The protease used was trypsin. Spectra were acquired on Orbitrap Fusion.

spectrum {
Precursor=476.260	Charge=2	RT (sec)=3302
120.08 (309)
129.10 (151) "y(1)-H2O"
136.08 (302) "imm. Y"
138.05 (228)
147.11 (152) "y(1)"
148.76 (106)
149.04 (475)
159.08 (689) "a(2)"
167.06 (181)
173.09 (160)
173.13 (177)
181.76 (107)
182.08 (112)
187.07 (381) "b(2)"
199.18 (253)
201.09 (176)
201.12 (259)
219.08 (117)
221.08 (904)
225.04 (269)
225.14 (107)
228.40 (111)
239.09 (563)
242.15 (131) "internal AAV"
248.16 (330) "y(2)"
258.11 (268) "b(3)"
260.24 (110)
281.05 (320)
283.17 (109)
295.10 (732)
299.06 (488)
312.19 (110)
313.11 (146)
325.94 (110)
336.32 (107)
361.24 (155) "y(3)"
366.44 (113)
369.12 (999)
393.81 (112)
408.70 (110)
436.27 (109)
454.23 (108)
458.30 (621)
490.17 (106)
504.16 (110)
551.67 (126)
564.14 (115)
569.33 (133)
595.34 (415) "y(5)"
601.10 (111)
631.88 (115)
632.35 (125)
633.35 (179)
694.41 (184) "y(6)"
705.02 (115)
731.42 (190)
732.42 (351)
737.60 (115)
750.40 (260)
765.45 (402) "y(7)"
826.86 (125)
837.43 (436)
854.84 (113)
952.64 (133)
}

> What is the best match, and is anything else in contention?
DAAVAYLTK
Conf.: 99%
Runners-up: n/a

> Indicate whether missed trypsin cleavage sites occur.
Count: 0.

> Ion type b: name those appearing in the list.
b2 and b3.

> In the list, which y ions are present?
y1, y2, y3, y5, y6 and y7.

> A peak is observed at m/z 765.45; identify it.
Ion: y(7). m/z: 765.45. Corresponds to the last 7 residues (AVAYLTK), charge 1+.